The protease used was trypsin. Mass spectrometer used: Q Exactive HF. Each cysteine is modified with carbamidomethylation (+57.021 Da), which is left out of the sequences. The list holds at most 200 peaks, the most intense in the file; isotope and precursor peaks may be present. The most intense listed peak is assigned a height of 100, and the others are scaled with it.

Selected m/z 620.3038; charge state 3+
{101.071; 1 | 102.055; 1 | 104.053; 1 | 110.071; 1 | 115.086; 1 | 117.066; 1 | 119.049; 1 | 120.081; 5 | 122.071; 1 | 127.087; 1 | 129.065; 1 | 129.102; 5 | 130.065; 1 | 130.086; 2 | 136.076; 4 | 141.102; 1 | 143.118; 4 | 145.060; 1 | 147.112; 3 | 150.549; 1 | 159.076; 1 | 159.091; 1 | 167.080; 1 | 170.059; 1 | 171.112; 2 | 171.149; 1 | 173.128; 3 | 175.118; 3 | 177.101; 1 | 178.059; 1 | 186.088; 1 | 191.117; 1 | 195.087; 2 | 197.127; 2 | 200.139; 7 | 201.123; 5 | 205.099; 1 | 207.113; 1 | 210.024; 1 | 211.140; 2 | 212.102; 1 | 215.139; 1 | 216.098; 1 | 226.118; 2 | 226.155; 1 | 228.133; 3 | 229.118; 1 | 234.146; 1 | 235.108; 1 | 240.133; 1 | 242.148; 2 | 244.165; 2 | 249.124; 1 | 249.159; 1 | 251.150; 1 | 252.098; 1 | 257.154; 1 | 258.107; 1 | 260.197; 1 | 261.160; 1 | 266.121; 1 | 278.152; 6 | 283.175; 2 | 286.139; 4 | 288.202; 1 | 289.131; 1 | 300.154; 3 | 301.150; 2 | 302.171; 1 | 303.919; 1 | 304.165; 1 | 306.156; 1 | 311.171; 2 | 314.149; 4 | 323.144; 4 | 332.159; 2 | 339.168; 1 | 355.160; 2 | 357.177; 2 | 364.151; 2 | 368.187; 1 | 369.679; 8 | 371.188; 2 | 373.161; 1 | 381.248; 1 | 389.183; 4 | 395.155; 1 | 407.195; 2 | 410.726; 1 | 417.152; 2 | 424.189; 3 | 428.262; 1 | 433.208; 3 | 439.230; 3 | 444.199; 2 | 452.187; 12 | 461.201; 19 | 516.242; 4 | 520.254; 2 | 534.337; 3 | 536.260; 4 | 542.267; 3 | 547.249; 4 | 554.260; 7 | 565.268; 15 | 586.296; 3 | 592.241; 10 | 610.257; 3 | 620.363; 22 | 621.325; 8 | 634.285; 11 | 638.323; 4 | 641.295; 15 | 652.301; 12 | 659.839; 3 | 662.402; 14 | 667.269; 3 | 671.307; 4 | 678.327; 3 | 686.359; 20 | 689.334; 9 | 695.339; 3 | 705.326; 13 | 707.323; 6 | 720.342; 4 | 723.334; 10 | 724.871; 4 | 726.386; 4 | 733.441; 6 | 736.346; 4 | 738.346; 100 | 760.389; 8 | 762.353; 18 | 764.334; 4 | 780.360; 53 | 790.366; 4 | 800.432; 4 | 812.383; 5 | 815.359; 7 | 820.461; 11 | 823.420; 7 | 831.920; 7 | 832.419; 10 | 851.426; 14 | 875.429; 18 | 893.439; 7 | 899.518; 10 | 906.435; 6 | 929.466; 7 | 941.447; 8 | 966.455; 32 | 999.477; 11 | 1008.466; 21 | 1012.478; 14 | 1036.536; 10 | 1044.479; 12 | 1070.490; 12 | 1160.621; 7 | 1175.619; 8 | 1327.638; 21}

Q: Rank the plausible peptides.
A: GHQELSAGIDLPSFEMK
Posterior probability: 99%

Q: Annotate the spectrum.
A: 147.112 is y1, 278.152 is y2, 407.195 is y3, 554.260 is y4, 641.295 is y5, 738.346 is y6, 369.679 is y6++, 851.426 is y7, 966.455 is y8, 195.087 is b2, 323.144 is b3, 452.187 is b4, 565.268 is b5, 652.301 is b6, 723.334 is b7, 780.360 is b8, 893.439 is b9, 1008.466 is b10, 129.102 is y1-H2O, 130.086 is y1-NH3, 389.183 is y3-H2O, 536.260 is y4-H2O, 720.342 is y6-H2O, 634.285 is b6-H2O, 705.326 is b7-H2O, 762.353 is b8-H2O, 875.429 is b9-H2O, 424.189 is a4, 695.339 is a7, 129.065 is internal AG, 143.118 is internal GI-CO, 159.076 is internal SA, 171.112 is internal GI, 173.128 is internal LS-CO, 201.123 is internal LS, 207.113 is internal SF-CO, 216.098 is internal SAG, 229.118 is internal ID, 235.108 is internal SF, 242.148 is internal AGI, 258.107 is internal QE, 266.121 is internal HQ, 286.139 is internal GID, 314.149 is internal PSF-H2O, 332.159 is internal PSF, 357.177 is internal AGID, 364.151 is internal SFE, 371.188 is internal QEL, 461.201 is internal PSFE, 592.241 is internal PSFEM, 101.071 is Q immonium, 102.055 is E immonium, 104.053 is M immonium, 110.071 is H immonium, 120.081 is F immonium

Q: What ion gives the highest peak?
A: For m/z 738.346, the assignment is y6: the last 6 residues (PSFEMK), charge 1+.

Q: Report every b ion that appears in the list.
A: b2, b3, b4, b5, b6, b7, b8, b9 and b10.

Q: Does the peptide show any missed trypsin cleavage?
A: No.

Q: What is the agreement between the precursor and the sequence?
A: The error is -1.9 ppm, given a calculated m/z of 620.3050.